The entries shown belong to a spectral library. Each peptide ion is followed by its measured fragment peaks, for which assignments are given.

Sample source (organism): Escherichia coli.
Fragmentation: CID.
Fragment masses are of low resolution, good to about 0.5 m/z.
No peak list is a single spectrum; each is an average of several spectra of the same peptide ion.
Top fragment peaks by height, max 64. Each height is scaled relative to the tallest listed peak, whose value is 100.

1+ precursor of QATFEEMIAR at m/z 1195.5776
490.3 5 y4
491.3 1 y4 iso1
619.3 6 y5
620.3 2 y5 iso1
689.0 2
819.2 1
820.1 2
895.5 1
932.4 1
933.3 1
996.5 2 y8
1003.5 1
1067.5 4 y9
1117.5 1
1133.4 1
1134.6 2
1135.5 1
1151.5 1
1152.4 2
1153.5 2
1159.5 3
1160.5 7
1161.5 3
1177.5 61 prec-H2O
1178.5 100 prec-NH3
1179.5 31
1180.6 5
Estimated confidence: secure